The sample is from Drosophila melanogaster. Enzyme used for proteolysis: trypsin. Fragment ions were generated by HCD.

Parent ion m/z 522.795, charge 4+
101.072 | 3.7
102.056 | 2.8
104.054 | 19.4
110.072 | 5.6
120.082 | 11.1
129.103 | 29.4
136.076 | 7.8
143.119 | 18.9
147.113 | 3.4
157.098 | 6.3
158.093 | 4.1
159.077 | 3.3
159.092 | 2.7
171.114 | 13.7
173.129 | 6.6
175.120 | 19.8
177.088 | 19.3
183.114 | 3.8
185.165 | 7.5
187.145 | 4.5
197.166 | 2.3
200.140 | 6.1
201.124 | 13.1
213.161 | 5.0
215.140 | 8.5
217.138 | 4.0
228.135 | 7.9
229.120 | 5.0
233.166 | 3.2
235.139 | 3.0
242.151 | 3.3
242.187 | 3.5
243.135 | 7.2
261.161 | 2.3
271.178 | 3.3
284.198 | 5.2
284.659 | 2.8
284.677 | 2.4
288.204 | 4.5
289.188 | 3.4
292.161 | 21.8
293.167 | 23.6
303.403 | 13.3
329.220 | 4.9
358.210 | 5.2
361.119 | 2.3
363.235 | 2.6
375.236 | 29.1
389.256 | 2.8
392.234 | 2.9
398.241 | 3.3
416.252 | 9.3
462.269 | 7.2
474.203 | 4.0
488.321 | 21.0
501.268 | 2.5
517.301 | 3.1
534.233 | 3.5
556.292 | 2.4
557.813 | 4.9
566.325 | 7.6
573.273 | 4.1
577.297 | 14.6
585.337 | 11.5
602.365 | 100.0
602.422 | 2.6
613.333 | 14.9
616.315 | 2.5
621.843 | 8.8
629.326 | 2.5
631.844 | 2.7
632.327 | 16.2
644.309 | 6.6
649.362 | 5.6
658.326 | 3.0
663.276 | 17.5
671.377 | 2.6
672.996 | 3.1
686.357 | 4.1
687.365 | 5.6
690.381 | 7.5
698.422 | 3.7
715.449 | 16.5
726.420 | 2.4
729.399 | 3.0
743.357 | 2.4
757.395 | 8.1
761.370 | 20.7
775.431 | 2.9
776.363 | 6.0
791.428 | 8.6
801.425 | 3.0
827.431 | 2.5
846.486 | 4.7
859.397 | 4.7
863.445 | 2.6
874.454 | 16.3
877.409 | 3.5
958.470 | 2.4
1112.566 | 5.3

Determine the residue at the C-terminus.
Arginine, i.e. R.

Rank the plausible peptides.
- KISSPTGSKDLQMINISLR, 0.99

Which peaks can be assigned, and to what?
y5 602.365, y3 375.236, y4 488.321, y1 175.120, immonium M 104.054, y6 715.449, b12-NH3²⁺ 613.333, int(IS) 201.124, y5-NH3 585.337, b4 416.252, b12²⁺ 621.843, int(IN) 228.135, int(IS-CO) 173.129, int(IN-CO) 200.140, b13²⁺ 687.365, y3-NH3 358.210, int(DL) 229.120, b3 329.220, b11²⁺ 557.813, y7 846.486, y2 288.204, y1-NH3 158.093, int(IS-H2O) 183.114, immonium Q 101.072, y6-NH3 698.422, b2 242.187, y2-NH3 271.178, b4-H2O 398.241, int(LQ) 242.151, int(TG) 159.077, y13-NH3²⁺ 729.399, b7 671.377, b10²⁺ 501.268

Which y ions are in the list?
y1, y2, y3, y4, y5, y6 and y7.

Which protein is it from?
Prohibitin (Phb2, A8DYI6), residues 90 to 108.